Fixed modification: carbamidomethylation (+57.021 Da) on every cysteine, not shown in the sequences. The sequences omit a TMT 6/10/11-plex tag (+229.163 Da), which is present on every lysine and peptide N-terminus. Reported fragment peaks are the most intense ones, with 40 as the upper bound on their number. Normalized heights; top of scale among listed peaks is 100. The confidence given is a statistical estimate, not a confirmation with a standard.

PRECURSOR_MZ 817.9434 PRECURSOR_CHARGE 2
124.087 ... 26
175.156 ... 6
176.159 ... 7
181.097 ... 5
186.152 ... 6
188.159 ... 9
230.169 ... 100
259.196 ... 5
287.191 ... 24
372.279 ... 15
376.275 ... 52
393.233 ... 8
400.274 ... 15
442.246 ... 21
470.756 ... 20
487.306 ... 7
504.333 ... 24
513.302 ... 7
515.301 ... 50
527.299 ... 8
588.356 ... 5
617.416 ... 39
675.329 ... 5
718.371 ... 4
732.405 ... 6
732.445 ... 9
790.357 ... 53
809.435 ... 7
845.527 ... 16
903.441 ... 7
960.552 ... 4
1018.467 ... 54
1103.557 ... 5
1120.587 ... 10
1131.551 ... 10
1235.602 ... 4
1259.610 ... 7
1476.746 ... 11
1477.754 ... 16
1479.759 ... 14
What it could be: {"GLDCDIDIQK": "99%"}
Chemical formula: C64[13C]8H121N15[15N]2O23S
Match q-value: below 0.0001
Taxon: Mus musculus
Measured neutral mass: 1633.872 Da
Annotation:
cleaved tag: 230.169
a1: 259.196
b1: 287.191
a2: 372.279
y1: 376.275
b2: 400.274
a3: 487.306
y2: 504.333
b3: 515.301
y3: 617.416
b4: 675.329
y4: 732.445
b5: 790.357
precursor-NH3²⁺: 809.435
y5: 845.527
b6: 903.441
y6: 960.552
b7: 1018.467
y7-NH3: 1103.557
y7: 1120.587
b8: 1131.551
y8: 1235.602
b9: 1259.610

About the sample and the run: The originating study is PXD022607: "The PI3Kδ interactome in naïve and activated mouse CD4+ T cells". Source species: Mus musculus. Affinity purification of biotin-tagged PI3K p110δ from primary mouse CD4+ T cells, compared with control purifications from BirA-only mice, identifies the p110δ interactome. Purifications from unstimulated and TCR-stimulated cells were compared, and the interactome of naïve CD4+ T cells was compared with that of IL-2-expanded T cell blasts. Three independent experiments were TMT10plex-labelled and pooled. The sample: material: CD4+ T cell blasts; extract: streptavidin affinity purification; mixed: p110δ-AviTag vs control pull-down, unstimulated vs TCR-stimulated. Protease used: trypsin. Spectra were acquired by HCD fragmentation; the instrument was Q Exactive Plus.